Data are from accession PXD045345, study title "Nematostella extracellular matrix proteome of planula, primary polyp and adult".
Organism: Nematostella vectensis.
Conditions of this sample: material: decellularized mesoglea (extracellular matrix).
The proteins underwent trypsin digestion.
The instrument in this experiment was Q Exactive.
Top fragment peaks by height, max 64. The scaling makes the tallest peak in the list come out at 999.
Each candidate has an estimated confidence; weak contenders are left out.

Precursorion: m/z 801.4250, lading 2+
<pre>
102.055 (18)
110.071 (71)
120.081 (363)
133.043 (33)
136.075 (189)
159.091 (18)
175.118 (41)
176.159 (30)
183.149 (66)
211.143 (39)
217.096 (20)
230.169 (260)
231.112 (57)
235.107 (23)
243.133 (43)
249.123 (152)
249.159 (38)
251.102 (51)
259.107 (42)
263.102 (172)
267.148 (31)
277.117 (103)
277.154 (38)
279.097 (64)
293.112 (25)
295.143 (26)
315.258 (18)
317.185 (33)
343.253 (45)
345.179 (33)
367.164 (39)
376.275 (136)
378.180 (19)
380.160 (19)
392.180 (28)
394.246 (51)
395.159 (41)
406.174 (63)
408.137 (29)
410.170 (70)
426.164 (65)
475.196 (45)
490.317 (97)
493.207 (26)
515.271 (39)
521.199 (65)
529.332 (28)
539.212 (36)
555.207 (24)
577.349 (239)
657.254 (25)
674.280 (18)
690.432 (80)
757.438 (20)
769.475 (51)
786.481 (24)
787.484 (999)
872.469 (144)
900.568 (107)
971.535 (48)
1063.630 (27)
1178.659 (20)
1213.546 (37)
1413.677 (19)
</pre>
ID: EFFDYLPLSNK[+229.1629]
Reliability: 99%
Competing matches: none in contention
Formula: C74[13C]4H113N14[15N]O21
Error: +0.9 ppm
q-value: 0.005
Observed mass: 1600.835 Da
Order not fixed by the main ion series: E1-F2
Matched peaks:
102.055  a1
120.081  imm F
136.075  imm Y
183.149  int(LP-CO)
211.143  int(LP)
230.169  whole tag
235.107  int(FD-CO)
249.123  a2
249.159  int(YL-CO)
251.102  int(DY-CO)
259.107  b2-H2O
263.102  int(FD)
267.148  int(FF-CO)
277.117  b2
277.154  int(YL)
279.097  int(DY)
295.143  int(FF)
376.275  y1
392.180  int(DYL)
394.246  y5²⁺
406.174  b3-H2O
410.170  int(FFD)
426.164  int(FDY)
490.317  y2
521.199  b4-H2O
539.212  b4
577.349  y3
690.432  y4
769.475  y5-H2O
787.484  y5
900.568  y6
1063.630  y7
1178.659  y8